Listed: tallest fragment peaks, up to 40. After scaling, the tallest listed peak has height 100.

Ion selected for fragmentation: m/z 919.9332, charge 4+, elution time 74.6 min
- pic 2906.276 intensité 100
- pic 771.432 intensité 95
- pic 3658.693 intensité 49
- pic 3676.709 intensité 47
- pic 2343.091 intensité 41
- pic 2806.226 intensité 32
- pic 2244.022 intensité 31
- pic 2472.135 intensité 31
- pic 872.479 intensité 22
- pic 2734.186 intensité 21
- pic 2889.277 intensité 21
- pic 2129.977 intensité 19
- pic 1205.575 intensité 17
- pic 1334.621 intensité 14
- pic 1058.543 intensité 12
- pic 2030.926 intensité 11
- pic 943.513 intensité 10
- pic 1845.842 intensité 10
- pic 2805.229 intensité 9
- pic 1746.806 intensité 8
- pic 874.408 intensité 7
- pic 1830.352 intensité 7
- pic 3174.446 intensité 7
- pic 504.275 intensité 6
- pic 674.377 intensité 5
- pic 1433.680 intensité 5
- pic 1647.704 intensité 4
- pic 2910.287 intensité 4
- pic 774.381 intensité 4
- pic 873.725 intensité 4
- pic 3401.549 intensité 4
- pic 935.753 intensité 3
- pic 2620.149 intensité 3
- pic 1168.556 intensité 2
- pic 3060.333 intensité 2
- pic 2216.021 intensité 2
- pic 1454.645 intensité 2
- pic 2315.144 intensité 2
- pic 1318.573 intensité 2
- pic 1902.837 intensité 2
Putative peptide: KNHEEEM[Oxidation]KEFSNQVVGQVNVEM[Oxidation]DATPGIDLTR
Confidence: 0.99
Mods: oxidation on M7 and oxidation on M22; Theoretical neutral mass: 3675.7145 Da; Explained intensity: 82%; Source protein: Keratin, type I cytoskeletal 13 (KRT13, P13646); Protein positions: 241-272; Neutral mass: 3675.704 Da
Peak assignments: 504.28 = y4 | 674.38 = y6 | 771.43 = y7 | 774.38 = y14^2 | 872.48 = y8 | 873.73 = b22^3 | 935.75 = b24^3 | 943.51 = y9 | 1058.54 = y10 | 1205.58 = y11 | 1318.57 = b10 | 1334.62 = y12 | 1433.68 = y13 | 1647.70 = b13 | 1845.84 = b15 | 1902.84 = b16 | 2030.93 = b17 | 2129.98 = b18 | 2216.02 = a19 | 2244.02 = b19 | 2343.09 = b20 | 2472.14 = b21 | 2734.19 = b23 | 2805.23 = b24 | 2889.28 = b25-NH3 | 2906.28 = b25 | 3060.33 = b27 | 3401.55 = b30 | 3676.71 = parent

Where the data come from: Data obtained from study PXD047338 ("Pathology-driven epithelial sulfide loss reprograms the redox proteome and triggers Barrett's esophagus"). The biological source of the sample is Homo sapiens. Conditions of this sample: material: esophageal biopsy. The digesting enzyme was trypsin. Recorded on timsTOF Pro 2.